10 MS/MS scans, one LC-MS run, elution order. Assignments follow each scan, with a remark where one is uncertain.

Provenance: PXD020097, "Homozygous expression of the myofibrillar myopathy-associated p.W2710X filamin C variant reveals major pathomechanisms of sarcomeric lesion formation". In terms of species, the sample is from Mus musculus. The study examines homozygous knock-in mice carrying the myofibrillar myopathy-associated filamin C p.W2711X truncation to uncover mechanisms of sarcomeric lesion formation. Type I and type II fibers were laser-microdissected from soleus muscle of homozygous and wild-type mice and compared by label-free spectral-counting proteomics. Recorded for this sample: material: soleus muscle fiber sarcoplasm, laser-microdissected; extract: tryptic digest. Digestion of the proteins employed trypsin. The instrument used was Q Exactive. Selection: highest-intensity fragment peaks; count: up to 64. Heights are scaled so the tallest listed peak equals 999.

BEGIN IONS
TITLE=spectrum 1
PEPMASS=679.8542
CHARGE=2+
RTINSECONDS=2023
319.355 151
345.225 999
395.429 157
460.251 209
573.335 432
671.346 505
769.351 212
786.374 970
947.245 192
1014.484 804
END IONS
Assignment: MDLEPTVIDGIR (prob. 60%)
Marked peaks:
345.225  y3
786.374  b7
1014.484  b9
671.346  precursor-NH3++
573.335  y5
460.251  y4

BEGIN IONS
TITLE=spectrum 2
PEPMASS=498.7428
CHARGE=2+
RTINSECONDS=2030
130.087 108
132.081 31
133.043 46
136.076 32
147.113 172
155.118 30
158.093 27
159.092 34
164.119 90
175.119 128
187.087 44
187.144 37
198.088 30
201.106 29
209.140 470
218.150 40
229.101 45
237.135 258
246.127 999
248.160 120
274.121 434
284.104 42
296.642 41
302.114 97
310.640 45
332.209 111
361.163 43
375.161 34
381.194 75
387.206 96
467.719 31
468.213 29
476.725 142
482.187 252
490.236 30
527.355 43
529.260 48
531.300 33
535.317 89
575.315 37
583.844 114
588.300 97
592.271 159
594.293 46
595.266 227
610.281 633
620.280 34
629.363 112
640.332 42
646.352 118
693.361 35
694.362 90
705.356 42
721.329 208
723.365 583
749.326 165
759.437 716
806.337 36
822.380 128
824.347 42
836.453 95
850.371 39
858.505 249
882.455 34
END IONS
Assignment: C[Carbamidomethyl]IIPNETK + a sodium ion in place of a proton (+21.982 Da) (site open) (prob. 45%) or C[Carbamidomethyl]LIPNETK plus a sodium ion in place of a proton (+21.982 Da), site not determined (prob. 45%)
These differ only by I and L, which have the same mass.
Marked peaks (best match):
246.127  a2
610.281  y5
723.365  y6
274.121  b2
721.329  a6
147.113  y1
749.326  b6
592.271  y5-H2O
822.380  a7
248.160  y2
130.087  y1-NH3
387.206  b3
836.453  y7
133.043  a1
705.356  y6-H2O
296.642  y5-H2O++
850.371  b7

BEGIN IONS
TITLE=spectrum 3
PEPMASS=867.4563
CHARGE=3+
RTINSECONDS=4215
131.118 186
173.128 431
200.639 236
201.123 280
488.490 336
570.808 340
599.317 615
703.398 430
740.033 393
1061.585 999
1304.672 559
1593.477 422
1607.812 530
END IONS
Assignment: KTVEEVLGHFGVNESTGLSLEQVK (prob. 90%)
Chemical formula: C114H186N30O39
Theoretical neutral mass: 2599.3493 Da
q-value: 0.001
Species: Mus musculus
Marked peaks:
1061.585  y10
599.317  b11++
1304.672  y12
173.128  int(TV-CO)
703.398  y6
570.808  b10++
201.123  int(TV)

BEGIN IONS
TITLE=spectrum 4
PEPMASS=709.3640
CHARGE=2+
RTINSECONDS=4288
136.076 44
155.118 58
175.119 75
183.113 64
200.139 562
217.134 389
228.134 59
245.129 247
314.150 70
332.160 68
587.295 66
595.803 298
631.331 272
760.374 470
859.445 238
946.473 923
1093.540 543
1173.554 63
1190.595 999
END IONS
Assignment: NLPFSVENK[Formyl]WR (prob. 90%)
Chemical formula: C65H96N18O18
Theoretical neutral mass: 1416.7150 Da
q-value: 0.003
Species: Mus musculus
Marked peaks:
1190.595  y9
946.473  y7
200.139  a2
1093.540  y8
760.374  y5
217.134  int(PF-CO)
595.803  y9++
631.331  y4
245.129  int(PF)
859.445  y6
175.119  y1
314.150  int(PFS-H2O)
332.160  int(PFS)
228.134  b2

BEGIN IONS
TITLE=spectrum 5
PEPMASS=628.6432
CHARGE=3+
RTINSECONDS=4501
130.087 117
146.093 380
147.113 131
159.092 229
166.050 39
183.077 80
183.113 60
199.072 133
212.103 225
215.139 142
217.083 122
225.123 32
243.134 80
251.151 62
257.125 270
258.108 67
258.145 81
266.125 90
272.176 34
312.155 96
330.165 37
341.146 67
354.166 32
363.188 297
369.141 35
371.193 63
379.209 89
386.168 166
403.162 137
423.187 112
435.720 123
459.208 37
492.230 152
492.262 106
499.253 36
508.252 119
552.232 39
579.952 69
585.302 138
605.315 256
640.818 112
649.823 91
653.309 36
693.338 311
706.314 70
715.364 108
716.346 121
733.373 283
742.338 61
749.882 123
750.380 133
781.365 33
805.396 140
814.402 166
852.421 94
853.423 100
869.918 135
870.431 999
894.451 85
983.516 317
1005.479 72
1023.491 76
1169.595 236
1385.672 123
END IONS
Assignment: [Carbamidomethyl]-AQELSEWIHQLESEK (prob. 70%)
Marked peaks:
870.431  y7
983.516  y8
693.338  y11++
363.188  y3
733.373  y6
257.125  b2
605.315  y5
1169.595  y9
159.092  imm(W)
386.168  b3
814.402  y13++
492.230  y4
215.139  int(EL-CO)
805.396  y13-H2O++
585.302  y9++
403.162  int(SEW)
869.918  y14-NH3++
199.072  int(SE-H2O)
750.380  y12++ M+1
147.113  y1
749.882  y12++
1385.672  y11
435.720  y7++
217.083  int(SE)
716.346  y6-NH3
508.252  int(HQLE)
130.087  y1-NH3
640.818  y10-H2O++
715.364  y6-H2O
492.262  y8++
853.423  y7-H2O M+1
312.155  int(ELS-H2O)
852.421  y7-H2O
649.823  y10++
266.125  int(HQ)
379.209  int(IHQ)
258.145  y2-H2O
243.134  int(EL)
258.108  int(QE)
371.193  int(QEL)
251.151  int(IH)
330.165  int(ELS)
459.208  int(ELSE)
499.253  b4
369.141  b3-NH3
225.123  int(EL-H2O)

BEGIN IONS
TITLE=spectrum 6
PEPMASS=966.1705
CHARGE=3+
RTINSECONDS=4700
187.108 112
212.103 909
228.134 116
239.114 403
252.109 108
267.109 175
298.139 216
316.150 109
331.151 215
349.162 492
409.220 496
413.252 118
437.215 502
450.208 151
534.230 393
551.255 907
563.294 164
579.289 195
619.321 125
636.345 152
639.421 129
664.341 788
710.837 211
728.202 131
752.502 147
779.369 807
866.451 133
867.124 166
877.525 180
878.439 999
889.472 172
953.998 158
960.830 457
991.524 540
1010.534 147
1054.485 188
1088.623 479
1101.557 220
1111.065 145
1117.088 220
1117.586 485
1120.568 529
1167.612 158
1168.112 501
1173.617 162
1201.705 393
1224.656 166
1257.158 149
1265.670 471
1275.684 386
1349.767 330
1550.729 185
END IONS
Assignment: no reliable match

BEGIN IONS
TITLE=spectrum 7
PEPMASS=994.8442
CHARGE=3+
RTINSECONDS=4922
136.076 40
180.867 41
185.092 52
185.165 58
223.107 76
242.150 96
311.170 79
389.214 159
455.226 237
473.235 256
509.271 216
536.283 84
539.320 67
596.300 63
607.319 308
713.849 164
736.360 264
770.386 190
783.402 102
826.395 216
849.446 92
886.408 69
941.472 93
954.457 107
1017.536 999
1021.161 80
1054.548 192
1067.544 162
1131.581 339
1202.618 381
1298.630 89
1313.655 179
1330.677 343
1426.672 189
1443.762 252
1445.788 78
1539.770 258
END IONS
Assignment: KDQTPGK[Formyl]GTLEDQIIQANPALEAFGNAK (prob. 90%)
Chemical formula: C129H208N36O45
Theoretical neutral mass: 2981.5094 Da
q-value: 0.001
Species: Mus musculus
Marked peaks:
1017.536  y10
1202.618  y12
1330.677  y13
1131.581  y11
607.319  y6
736.360  y7
1539.770  b14
473.235  b4
1443.762  y14
455.226  b4-H2O
509.271  y10++
1054.548  b10
770.386  b14++
1426.672  b13
1313.655  y13-NH3
713.849  b13++
1067.544  b20++
389.214  y4
783.402  b7
242.150  int(QI)
941.472  b9
849.446  y8
1298.630  b12
536.283  y5
311.170  int(PGK[Formyl])

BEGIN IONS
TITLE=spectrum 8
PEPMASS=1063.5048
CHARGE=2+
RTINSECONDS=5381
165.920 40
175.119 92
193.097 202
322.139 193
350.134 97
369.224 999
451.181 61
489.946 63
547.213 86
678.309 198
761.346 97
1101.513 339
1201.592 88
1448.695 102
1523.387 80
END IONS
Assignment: [Carbamidomethyl]-YETNLTFVGC[Carbamidomethyl]VGMLDPPR (prob. 40%)
Marked peaks:
369.224  y3
1101.513  y10
193.097  a1
678.309  b5
322.139  a2
1448.695  y13
761.346  b6-H2O
350.134  b2
175.119  y1
547.213  b4-H2O
451.181  b3

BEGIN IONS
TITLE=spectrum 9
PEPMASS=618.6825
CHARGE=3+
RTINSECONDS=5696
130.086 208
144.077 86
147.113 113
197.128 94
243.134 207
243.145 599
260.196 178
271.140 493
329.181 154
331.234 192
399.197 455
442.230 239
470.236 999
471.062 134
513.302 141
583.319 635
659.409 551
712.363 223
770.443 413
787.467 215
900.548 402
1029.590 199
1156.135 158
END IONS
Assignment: [Carbamidomethyl]-NVQALEIELQSQLALK (prob. 75%)
Marked peaks:
470.236  b4
583.319  b5
243.145  a2
659.409  y6
271.140  b2
399.197  b3
770.443  y7-NH3
900.548  y8
442.230  int(QALE)
712.363  b6
787.467  y7
130.086  y1-NH3
243.134  int(LE)
1029.590  y9
331.234  y3
260.196  y2
329.181  int(LQS)
147.113  y1
144.077  a1

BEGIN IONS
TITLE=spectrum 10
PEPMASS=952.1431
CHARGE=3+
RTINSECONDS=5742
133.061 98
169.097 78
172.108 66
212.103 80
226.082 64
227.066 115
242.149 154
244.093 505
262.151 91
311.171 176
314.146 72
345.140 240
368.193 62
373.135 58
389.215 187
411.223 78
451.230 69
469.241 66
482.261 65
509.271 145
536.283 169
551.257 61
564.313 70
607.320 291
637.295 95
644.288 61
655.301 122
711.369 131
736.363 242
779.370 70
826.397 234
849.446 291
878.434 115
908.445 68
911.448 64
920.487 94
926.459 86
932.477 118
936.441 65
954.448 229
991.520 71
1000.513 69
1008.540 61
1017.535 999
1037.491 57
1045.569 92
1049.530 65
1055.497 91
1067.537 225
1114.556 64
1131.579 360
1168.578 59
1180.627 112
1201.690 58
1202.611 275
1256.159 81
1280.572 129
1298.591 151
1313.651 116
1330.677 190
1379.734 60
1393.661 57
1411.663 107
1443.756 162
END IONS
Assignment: no confident match